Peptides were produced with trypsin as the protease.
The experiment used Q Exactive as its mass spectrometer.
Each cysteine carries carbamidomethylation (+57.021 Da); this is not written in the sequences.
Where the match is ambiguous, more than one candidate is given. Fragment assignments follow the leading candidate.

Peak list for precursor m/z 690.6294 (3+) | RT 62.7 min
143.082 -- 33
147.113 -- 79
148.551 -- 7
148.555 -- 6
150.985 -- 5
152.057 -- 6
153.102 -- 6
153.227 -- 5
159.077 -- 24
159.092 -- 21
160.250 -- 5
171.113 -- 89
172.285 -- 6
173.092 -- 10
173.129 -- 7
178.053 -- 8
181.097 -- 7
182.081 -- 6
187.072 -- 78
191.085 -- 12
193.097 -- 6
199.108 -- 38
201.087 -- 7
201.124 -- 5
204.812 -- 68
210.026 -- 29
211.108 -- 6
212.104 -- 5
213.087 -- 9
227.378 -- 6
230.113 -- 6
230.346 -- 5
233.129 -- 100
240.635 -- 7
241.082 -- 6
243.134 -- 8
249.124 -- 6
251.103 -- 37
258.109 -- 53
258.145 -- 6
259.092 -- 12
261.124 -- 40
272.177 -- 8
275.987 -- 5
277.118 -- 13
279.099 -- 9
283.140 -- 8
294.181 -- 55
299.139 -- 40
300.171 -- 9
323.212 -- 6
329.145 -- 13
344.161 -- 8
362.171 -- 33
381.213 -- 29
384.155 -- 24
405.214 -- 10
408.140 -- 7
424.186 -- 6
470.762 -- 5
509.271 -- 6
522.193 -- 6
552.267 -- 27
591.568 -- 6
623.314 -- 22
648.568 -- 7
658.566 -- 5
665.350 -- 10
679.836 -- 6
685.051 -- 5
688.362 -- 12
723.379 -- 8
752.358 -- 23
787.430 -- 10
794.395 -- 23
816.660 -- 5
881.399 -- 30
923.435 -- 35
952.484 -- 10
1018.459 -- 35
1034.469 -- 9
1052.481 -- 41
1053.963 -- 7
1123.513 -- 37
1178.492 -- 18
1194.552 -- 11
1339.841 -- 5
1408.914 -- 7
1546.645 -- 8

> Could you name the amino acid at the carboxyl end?
Residue: lysine (K).

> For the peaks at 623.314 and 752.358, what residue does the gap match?
Observed 129.044, residue mass 129.043, matched to glutamate (E).

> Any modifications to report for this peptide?
None to report.

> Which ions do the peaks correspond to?
a2 171.113, y1 147.113, y2 294.181, b2 199.108, y9 1018.459, b3 362.171, y8 881.399, y3 381.213, internal YYG 384.155, y7 752.358, y6 623.314, y10 1178.492, b3-H2O 344.161, b2-H2O 181.097, internal PYY 424.186, y5 509.271

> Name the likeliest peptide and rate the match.
TPYYGYFCHEENGASFK, probability 99%